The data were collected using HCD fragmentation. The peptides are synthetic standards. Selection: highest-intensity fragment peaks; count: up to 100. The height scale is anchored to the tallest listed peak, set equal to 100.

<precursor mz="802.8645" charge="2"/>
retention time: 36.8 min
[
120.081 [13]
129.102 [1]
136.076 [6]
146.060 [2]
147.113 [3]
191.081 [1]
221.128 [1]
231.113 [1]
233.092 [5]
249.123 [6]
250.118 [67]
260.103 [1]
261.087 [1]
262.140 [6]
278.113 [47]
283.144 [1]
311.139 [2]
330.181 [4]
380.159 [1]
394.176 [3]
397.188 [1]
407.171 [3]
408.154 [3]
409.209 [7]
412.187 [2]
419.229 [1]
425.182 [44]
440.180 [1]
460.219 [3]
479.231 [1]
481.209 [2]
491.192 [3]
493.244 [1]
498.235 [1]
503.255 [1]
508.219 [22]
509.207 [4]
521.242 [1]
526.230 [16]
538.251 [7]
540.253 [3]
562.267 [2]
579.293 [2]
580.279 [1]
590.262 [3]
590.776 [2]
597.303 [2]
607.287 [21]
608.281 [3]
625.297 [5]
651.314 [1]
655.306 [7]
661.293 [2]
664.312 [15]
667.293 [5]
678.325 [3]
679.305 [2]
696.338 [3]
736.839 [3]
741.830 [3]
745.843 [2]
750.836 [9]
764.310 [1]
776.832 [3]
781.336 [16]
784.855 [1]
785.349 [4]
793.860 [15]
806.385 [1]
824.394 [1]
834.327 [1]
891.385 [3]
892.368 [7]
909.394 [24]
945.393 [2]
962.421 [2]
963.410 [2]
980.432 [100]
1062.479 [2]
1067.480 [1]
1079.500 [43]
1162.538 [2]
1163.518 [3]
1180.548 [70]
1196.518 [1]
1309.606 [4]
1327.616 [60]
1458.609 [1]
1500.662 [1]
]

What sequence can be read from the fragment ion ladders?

The precursor sits at m/z 802.8645 with charge 2+, so the neutral mass is 1603.714 Da.

y series (read from the C-terminus; start 19.018, water plus a proton):
y1 147.113: +128.095 = K
y2 262.140: +115.027 = D
y3 409.209: +147.069 = F
y4 538.251: +129.042 = E
y5 667.293: +129.042 = E
y6 781.336: +114.043 = N
y7 909.394: +128.058 = Q
y8 980.432: +71.038 = A
y9 1079.500: +99.068 = V
y10 1180.548: +101.048 = T
y11 1327.616: +147.068 = F
Remainder from the last y ion to MH+: 277.11 = a gap (could be N + Y, in either order)

With a proton (1.007) as the starting point, the b ladder from the N-terminus reads:
b2 278.113: +277.106 = a gap (could be N + Y, in either order)
b3 425.182: +147.069 = F
b4 526.230: +101.048 = T
b5 625.297: +99.067 = V
b6 696.338: +71.041 = A
b7 824.394: +128.056 = Q
b9 1067.480: +243.086 = a gap (could be D + Q, or E + N, or G + W, in either order)
b10 1196.518: +129.038 = E
b12 1458.609: +262.091 = a gap (could be D + F, or M + M, in either order)
End of the b ladder to MH+ - H2O: 128.10 = K

Together the steps give [gap 277.106]FTVAQNEEFDK, with each open stretch written as its mass.

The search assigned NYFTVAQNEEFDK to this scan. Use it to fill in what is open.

277.106: NY, 277.106 by calculation
Whole peptide: calculated 1603.715 Da, measured 1603.714.

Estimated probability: 0.99
What each peak is:
980.432,y8
1180.548,y10
250.118,a2
1327.616,y11
278.113,b2
425.182,b3
1079.500,y9
909.394,y7
508.219,b4-H2O
607.287,b5-H2O
781.336,y6
526.230,b4
664.312,y11++
793.860,p-H2O++
120.081,imm(F)
892.368,y7-NH3
409.209,y3
655.306,y11-H2O++
538.251,y4
262.140,y2
136.076,imm(Y)
249.123,internal FT
667.293,y5
625.297,b5
1309.606,y11-H2O
509.207,b4-NH3
408.154,b3-NH3
696.338,b6
891.385,y7-H2O
678.325,b6-H2O
147.113,y1
407.171,b3-H2O
736.839,y12-H2O++
394.176,internal YFT-H2O
540.253,y9++
1163.518,y10-NH3
1162.538,y10-H2O
679.305,b6-NH3
412.187,internal YFT
1062.479,y9-NH3
963.410,y8-NH3
590.776,y10++
311.139,internal YF
745.843,y12++
962.421,y8-H2O
597.303,a5
221.128,internal FT-CO
824.394,b7
283.144,internal YF-CO
397.188,a3
129.102,y1-H2O
260.103,b2-H2O
419.229,internal FTVA
498.235,a4
231.113,internal FT-H2O
1067.480,b9
764.310,y6-NH3
1196.518,b10
1458.609,b12
806.385,b7-H2O
261.087,b2-NH3